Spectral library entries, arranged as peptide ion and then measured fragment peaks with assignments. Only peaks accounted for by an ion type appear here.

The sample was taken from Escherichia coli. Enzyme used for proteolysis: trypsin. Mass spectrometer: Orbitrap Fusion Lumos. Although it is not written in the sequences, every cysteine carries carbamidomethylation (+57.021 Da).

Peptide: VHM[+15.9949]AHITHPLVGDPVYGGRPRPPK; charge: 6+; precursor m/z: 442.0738
pic 237.135 intensité 41 (b(2)); pic 341.218 intensité 38 (y(3)); pic 343.198 intensité 46 (y(9)+++)
pic 385.203 intensité 40 (b(10)+++); pic 408.572 intensité 75 (y(11)+++); pic 432.762 intensité 148 (y(8)++)
pic 472.232 intensité 93 (b(8)++); pic 475.576 intensité 388 (b(13)+++); pic 482.261 intensité 58 (internal PLVGD)
pic 505.781 intensité 82 (y(9)-NH3++); pic 514.294 intensité 1000 (y(9)++); pic 563.829 intensité 51 (y(10)++)
pic 577.301 intensité 67 (b(10)++); pic 594.372 intensité 31 (y(5)); pic 612.354 intensité 97 (y(11)++)
pic 655.346 intensité 24 (b(12)++); pic 669.867 intensité 31 (y(12)++); pic 698.378 intensité 51 (y(13)++)
pic 712.858 intensité 226 (b(13)++); pic 747.915 intensité 27 (y(14)++); pic 806.399 intensité 36 (b(7))
Confidence: 0.99

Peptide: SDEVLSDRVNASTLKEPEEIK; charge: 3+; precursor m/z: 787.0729
pic 175.071 intensité 184 (a(2)); pic 201.123 intensité 77 (internal LS); pic 203.066 intensité 539 (b(2))
pic 227.103 intensité 80 (internal EP); pic 229.118 intensité 68 (internal EV); pic 242.186 intensité 78 (y(2)-H2O)
pic 245.077 intensité 72 (internal DE); pic 260.197 intensité 321 (y(2)); pic 314.098 intensité 70 (b(3)-H2O)
pic 332.109 intensité 1000 (b(3)); pic 356.145 intensité 269 (internal EPE); pic 371.228 intensité 93 (y(3)-H2O)
pic 389.239 intensité 87 (y(3)); pic 403.182 intensité 124 (a(4)); pic 431.177 intensité 360 (b(4))
pic 436.740 intensité 74 (y(7)++); pic 469.229 intensité 133 (internal PEEI); pic 613.284 intensité 115 (b(6)-H2O)
pic 615.335 intensité 687 (y(5)); pic 726.367 intensité 309 (y(6)-H2O); pic 744.378 intensité 210 (y(6))
pic 872.473 intensité 278 (y(7)); pic 872.941 intensité 122 (b(16)++); pic 899.969 intensité 67 (y(16)-NH3++)
pic 908.477 intensité 399 (y(16)++); pic 956.013 intensité 122 (y(17)-H2O++); pic 965.020 intensité 661 (y(17)++)
pic 985.557 intensité 134 (y(8)); pic 1014.552 intensité 165 (y(18)++); pic 1015.054 intensité 290 (y(18)++ 13C)
pic 1050.506 intensité 80 (b(19)++); pic 1051.011 intensité 180 (b(19)++ 13C); pic 1079.074 intensité 187 (y(19)++)
pic 1086.606 intensité 99 (y(9)); pic 1115.531 intensité 75 (b(10)); pic 1186.573 intensité 90 (b(11))
pic 1356.639 intensité 87 (b(13)-H2O); pic 1374.652 intensité 161 (b(13)); pic 1459.741 intensité 83 (a(14))
pic 1460.740 intensité 93 (a(14) 13C); pic 1487.736 intensité 169 (b(14))
Confidence: 0.99

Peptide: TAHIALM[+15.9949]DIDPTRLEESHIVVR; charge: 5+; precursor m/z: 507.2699
pic 175.119 intensité 202 (y(1)); pic 201.123 intensité 286 (internal DI-CO); pic 229.118 intensité 254 (internal DI)
pic 310.151 intensité 252 (b(3)); pic 355.719 intensité 198 (y(6)++); pic 373.255 intensité 230 (y(3))
pic 479.272 intensité 1000 (y(12)+++); pic 486.340 intensité 265 (y(4)); pic 494.272 intensité 577 (b(5))
pic 517.614 intensité 573 (y(13)+++); pic 555.309 intensité 237 (y(14)+++); pic 593.651 intensité 634 (y(15)+++)
pic 607.355 intensité 544 (b(6)); pic 642.664 intensité 182 (y(16)+++); pic 718.404 intensité 647 (y(12)++)
pic 775.919 intensité 380 (y(13)++)
Confidence: 0.99